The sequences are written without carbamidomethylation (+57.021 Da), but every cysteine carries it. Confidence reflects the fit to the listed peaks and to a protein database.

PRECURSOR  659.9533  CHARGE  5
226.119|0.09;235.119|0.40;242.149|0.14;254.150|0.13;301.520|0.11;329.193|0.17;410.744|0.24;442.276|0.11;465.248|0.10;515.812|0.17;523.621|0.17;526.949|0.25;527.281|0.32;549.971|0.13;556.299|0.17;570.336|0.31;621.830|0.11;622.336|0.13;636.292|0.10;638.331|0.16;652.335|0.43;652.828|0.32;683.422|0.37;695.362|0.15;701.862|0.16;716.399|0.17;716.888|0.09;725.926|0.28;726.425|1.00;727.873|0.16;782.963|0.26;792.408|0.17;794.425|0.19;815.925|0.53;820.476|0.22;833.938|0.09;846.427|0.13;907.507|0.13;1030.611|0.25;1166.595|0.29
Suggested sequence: RPAPSWVLSGDHVIDPHGSAWPIHLQLPGR, almost certain
Mods: none | Molecular formula: C151H227N45O39 | Precursor mass error: +4.2 ppm | Intensity explained: 56% | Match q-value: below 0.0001 | Protein: Lipid II isoglutaminyl synthase (glutamine-hydrolyzing) subunit MurT (murT, A0ABY6I485) | Protein positions: 224-253 | Protein's organism: Streptomyces peucetius
Peak annotations:
  815.925 b15++
  652.335 b12++
  235.119 int PH
  683.422 y6
  570.336 y5
  1166.595 b11
  1030.611 y9
  410.744 y7++
  820.476 y7
  794.425 b7
  515.812 y9++
  523.621 y14+++
  716.399 y13++
  329.193 y3
  701.862 b13++
  638.331 int PAPSWV
  695.362 b6
  242.149 int LQ
  907.507 b8
  442.276 y4
  636.292 int PHGSAW
  465.248 int DHVI

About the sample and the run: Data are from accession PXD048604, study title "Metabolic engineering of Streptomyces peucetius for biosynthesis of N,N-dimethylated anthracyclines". The material is from Streptomyces peucetius subsp. caesius. The enzyme used for digestion was trypsin. Measured on Q Exactive HF (HCD).